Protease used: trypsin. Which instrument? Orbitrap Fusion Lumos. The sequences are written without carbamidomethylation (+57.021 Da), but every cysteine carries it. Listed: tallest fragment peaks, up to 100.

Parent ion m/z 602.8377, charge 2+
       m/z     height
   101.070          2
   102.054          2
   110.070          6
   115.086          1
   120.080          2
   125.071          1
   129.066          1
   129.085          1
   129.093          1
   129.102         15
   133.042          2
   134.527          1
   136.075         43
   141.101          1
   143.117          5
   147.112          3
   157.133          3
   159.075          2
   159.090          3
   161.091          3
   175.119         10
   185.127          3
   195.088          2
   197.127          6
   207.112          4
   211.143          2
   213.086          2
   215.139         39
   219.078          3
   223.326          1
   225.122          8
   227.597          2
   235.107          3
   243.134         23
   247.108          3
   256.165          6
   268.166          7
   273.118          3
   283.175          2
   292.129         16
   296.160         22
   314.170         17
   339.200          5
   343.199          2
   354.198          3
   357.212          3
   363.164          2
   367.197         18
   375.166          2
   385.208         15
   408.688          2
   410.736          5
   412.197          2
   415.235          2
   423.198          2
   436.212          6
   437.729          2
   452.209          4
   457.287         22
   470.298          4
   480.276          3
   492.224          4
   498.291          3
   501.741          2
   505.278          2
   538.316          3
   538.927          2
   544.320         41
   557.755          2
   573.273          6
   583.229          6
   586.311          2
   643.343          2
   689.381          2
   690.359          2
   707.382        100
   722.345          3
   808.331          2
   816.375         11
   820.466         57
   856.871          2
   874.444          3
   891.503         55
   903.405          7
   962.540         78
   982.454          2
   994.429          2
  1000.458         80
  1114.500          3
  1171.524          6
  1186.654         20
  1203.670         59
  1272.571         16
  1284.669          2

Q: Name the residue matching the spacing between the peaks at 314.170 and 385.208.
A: With a residue mass of 71.037, alanine (A) matches the gap of 71.038.

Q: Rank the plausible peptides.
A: ELAALYSPGKR (0.99)

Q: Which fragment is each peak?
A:
a1	102.054
immonium Y	136.075
int(LA-28)	157.133
y1	175.119
int(LA)	185.127
a2	215.139
b2-18	225.122
b2	243.134
int(LAA)	256.165
int(PGK)	283.175
b3-18	296.160
b3	314.170
y6(2+)	354.198
a4	357.212
b4-18	367.197
b4	385.208
y7(2+)	410.736
y4	457.287
a5	470.298
b5-18	480.276
b5	498.291
y10(2+)	538.316
y5	544.320
b6-18	643.343
y6-17	690.359
y6	707.382
y7	820.466
y8	891.503
y9	962.540

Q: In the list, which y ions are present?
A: y1, y4, y5, y6, y7, y8, y9 and y10.

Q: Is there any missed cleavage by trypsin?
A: The sequence shows 1: after K10.

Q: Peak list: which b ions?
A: b2, b3, b4 and b5.

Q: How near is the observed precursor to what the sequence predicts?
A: With a calculated m/z of 602.8379, the error comes to -0.3 ppm.